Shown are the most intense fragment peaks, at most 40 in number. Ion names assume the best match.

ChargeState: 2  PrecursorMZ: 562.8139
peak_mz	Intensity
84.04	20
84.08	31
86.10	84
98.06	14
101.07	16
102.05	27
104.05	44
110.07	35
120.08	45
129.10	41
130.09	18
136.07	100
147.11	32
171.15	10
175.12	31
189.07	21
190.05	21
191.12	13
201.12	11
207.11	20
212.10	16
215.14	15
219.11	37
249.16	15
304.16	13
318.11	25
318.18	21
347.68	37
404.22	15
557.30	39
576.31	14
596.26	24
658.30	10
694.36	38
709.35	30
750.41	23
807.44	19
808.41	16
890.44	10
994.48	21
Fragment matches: 175.12 -> y_1, 557.30 -> y_5, 694.36 -> y_6, 347.68 -> y_6^2, 807.44 -> y_7, 404.22 -> y_7^2, 219.11 -> b_2, 318.18 -> b_3, 191.12 -> a_2, 84.04 -> imm(E-H2O), 86.10 -> imm(L/I), 102.05 -> imm(E), 110.07 -> imm(H), 120.08 -> imm(F)
Match: FAVLHGEVPR
Assignment confidence: 99%
Competing matches: none close
PTMs: none
Chemical formula: C52H81N15O13
Backbone bonds with an ion: 5 of 9
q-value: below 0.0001
Protein match: Eukaryotic translation initiation factor 3 subunit B (EIF3B, A0A671UUP7)
Position in protein: 458-467
Species: Sparus aurata
Precursor neutral mass: 1123.613 Da
Order not shown by the fragments: F1-A2, G6-P9
Another precursor seems to contribute: MGEVLYEER, charge 2, m/z 563.26; its peaks: 189.07 -> b_2, 304.16 -> y_2, 318.11 -> b_3, 596.26 -> y_4, 709.35 -> y_5, 808.41 -> y_6, 994.48 -> y_8

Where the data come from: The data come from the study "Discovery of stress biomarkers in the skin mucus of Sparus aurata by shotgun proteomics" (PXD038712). The sample analysed here came from Sparus aurata. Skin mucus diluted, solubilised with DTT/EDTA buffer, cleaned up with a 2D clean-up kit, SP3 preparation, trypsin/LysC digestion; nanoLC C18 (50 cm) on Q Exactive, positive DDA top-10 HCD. Experimental condition: material: skin mucus; treatment: hypoxia. Peptides were generated by digestion with trypsin. Instrument for these spectra: Q Exactive.